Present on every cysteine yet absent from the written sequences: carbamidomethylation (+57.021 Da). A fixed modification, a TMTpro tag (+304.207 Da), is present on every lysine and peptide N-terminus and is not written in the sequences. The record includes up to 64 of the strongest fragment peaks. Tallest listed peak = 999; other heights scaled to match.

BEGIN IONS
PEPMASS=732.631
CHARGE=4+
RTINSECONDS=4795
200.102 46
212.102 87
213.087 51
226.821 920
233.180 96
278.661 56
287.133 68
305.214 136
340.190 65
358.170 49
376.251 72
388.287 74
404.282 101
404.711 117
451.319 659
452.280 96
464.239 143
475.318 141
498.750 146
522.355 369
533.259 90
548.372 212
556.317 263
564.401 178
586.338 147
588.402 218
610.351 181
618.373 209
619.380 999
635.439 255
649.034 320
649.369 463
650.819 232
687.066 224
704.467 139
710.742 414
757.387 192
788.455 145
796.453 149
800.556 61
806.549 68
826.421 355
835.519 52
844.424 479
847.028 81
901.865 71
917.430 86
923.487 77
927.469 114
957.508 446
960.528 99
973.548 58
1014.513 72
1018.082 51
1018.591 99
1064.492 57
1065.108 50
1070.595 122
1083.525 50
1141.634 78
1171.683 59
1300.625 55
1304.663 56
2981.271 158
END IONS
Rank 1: FTGSETSSQALSSAQAIISSNPGLNR
Probability correct: 90%
PTMs: only the fixed ones
Chemical formula: C117[13C]7H204N34[15N]2O45
Calculated mass: 2926.4957 Da
Intensity explained: 25%
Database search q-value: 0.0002
Neutral mass: 2926.495 Da
Residues whose order the peaks leave open: T2-G3, S4-E5, S8-A10, L11-Q15, S20-N21, P22-R26
Annotated peaks:
278.661,y5^2
287.133,int(SQA)
305.214,tag ion
358.170,int(SAQA)
452.280,b1
556.317,y5
610.351,b3
757.387,y7
826.421,b5
844.424,y8
927.469,b6
957.508,y9
1014.513,b7
1070.595,y10
1083.525,b8-18
1141.634,y11
1300.625,b10

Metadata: The sample was digested using trypsin. The experiment used Orbitrap Fusion Lumos as its mass spectrometer.